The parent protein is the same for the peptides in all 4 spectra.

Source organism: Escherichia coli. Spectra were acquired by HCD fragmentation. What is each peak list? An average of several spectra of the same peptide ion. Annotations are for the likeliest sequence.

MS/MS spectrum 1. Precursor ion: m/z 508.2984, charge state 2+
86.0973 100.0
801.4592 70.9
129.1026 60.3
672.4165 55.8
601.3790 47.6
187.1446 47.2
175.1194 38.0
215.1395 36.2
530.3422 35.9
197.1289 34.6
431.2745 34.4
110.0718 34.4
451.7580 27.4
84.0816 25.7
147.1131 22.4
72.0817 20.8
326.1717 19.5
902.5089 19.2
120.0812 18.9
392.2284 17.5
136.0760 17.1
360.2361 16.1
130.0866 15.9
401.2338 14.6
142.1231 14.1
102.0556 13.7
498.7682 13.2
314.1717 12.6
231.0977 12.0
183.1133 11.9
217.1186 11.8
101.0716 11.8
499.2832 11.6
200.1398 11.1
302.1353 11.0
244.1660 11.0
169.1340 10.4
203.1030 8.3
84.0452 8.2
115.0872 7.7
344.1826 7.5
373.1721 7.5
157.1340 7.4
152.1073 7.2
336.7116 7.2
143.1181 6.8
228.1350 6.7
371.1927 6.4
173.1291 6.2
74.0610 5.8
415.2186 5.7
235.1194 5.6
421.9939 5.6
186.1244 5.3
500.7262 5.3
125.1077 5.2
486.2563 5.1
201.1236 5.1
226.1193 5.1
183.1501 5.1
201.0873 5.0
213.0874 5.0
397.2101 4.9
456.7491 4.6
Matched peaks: immonium L/I = 86.0973; y(8) = 801.4592; y(7) = 672.4165; y(6) = 601.3790; a(2) = 187.1446; y(1) = 175.1194; b(2) = 215.1395; y(5) = 530.3422; b(2)-H2O = 197.1289; y(4) = 431.2745; y(9)^2 = 451.7580; immonium K-NH3 = 84.0816; immonium V = 72.0817; b(3)-H2O = 326.1717; y(9) = 902.5089; y(8)-H2O^2 = 392.2284; y(3) = 360.2361; y(8)^2 = 401.2338; immonium E = 102.0556; int TE = 231.0977; int TEA = 302.1353; int TE-CO = 203.1030; immonium E-H2O = 84.0452; b(3) = 344.1826; int TEAA = 373.1721; y(7)^2 = 336.7116; int VAG = 228.1350; int EAAV = 371.1927; immonium T = 74.0610; b(4) = 415.2186; int GK = 186.1244; b(5) = 486.2563; int EA = 201.0873; int TE-H2O = 213.0874; b(4)-H2O = 397.2101
Rank 1: LTEAAVAGKR [very strong, 99%]

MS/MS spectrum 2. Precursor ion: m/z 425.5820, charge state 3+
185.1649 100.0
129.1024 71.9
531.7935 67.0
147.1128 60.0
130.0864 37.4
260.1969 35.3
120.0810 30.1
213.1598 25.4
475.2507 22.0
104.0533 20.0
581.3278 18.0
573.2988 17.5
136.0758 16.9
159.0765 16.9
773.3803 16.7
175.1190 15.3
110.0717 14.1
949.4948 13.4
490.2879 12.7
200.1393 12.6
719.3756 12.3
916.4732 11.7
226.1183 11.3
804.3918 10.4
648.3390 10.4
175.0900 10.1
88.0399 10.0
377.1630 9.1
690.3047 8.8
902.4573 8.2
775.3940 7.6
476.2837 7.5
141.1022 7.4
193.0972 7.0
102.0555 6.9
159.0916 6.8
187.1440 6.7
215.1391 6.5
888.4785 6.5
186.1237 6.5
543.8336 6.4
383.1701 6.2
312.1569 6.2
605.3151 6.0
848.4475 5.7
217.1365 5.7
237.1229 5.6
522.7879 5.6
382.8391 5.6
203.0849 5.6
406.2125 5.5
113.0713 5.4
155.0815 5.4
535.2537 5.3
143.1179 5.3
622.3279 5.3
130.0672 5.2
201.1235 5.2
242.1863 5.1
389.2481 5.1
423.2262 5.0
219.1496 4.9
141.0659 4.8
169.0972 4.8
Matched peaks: a(2) = 185.1649; y(1)-H2O = 129.1024; y(9)^2 = 531.7935; y(1) = 147.1128; y(1)-NH3 = 130.0864; y(2) = 260.1969; b(2) = 213.1598; y(8)^2 = 475.2507; y(10)^2 = 581.3278; y(8) = 949.4948; y(4) = 490.2879; immonium E = 102.0555; int IT-CO = 187.1440; int IT = 215.1391; y(5) = 605.3151; y(7) = 848.4475; y(9)-H2O^2 = 522.7879; y(2)-H2O = 242.1863
Rank 1: LVITSRN(+0.98)TELK [very strong, 99%]

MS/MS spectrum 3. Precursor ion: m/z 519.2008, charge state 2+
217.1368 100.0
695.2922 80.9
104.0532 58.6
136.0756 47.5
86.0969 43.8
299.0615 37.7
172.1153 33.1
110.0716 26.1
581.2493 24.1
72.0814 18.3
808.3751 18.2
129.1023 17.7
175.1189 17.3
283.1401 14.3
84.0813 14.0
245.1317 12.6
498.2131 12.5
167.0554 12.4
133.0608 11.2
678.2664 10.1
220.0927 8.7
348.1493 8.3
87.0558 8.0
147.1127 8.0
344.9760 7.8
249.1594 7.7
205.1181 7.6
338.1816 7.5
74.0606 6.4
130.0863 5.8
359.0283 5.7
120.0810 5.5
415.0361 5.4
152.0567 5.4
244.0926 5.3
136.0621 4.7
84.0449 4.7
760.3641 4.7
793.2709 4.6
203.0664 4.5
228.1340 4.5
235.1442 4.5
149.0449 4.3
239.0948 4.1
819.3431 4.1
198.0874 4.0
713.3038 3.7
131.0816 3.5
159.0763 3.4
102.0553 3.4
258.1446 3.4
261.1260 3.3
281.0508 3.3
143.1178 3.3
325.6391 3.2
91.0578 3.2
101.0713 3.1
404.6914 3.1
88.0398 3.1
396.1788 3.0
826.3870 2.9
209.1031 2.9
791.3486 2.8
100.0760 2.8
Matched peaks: a(2) = 217.1368; y(5)-H3PO4 = 695.2922; immonium M = 104.0532; immonium Y = 136.0756; immonium L/I = 86.0969; y(4)-H3PO4 = 581.2493; y(6)-H3PO4 = 808.3751; y(1) = 175.1189; b(2) = 245.1317; y(3) = 498.2131; y(5)-H3PO4^2 = 348.1493; immonium N = 87.0558; y(2) = 338.1816; y(5) = 793.2709; int LN = 228.1340; y(6)-H3PO4^2 = 404.6914
Rank 1: MLNT(+79.97)C(+57.02)YR [very strong, 99%]

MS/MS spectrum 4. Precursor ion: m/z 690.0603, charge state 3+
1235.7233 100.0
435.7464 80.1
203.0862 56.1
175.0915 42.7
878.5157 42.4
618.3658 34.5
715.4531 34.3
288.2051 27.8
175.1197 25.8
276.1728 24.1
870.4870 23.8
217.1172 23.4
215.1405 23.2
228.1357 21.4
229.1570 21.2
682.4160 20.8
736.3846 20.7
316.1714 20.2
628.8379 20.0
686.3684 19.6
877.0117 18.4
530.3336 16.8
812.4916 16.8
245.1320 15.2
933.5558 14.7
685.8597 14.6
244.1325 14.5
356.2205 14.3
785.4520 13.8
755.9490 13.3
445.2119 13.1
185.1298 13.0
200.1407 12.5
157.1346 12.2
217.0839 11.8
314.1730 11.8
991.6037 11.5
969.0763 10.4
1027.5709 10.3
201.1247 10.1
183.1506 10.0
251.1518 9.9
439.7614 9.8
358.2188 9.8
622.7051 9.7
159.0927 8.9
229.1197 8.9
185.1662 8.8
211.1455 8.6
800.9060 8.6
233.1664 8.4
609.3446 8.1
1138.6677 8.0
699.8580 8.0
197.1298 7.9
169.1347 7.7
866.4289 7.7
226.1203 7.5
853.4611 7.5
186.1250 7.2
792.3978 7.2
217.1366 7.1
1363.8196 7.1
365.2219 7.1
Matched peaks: y(10) = 1235.7233; b(2) = 203.0862; a(2) = 175.0915; y(7) = 878.5157; y(10)^2 = 618.3658; y(6) = 715.4531; y(2) = 288.2051; y(1) = 175.1197; int FK = 276.1728; y(11)^2 = 682.4160; b(3) = 316.1714; y(14)^2 = 877.0117; y(4) = 530.3336; y(13)^2 = 812.4916; int PF = 245.1320; y(15)^2 = 933.5558; int LEL = 356.2205; y(12)^2 = 755.9490; b(4) = 445.2119; int AL = 185.1298; int AL-CO = 157.1346; int ALE = 314.1730; y(8) = 991.6037; y(16)^2 = 969.0763; y(7)^2 = 439.7614; int PFI = 358.2188; y(15)^3 = 622.7051; y(9) = 1138.6677; int GK = 186.1250; int PF-CO = 217.1366; y(11) = 1363.8196
Rank 1: MALELFKPFIYGKLELR [very strong, 99%]

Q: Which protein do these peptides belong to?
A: DNA-directed RNA polymerase subunit beta' (rpoC, P0A8T7).

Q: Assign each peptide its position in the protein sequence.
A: MALELFKPFIYGKLELR (372-388), MLNTCYR (604-610), LVITSRNTELK (973-983), LTEAAVAGKR (1332-1341).

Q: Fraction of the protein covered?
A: They cover 3% of the protein, 45 of its 1407 residues.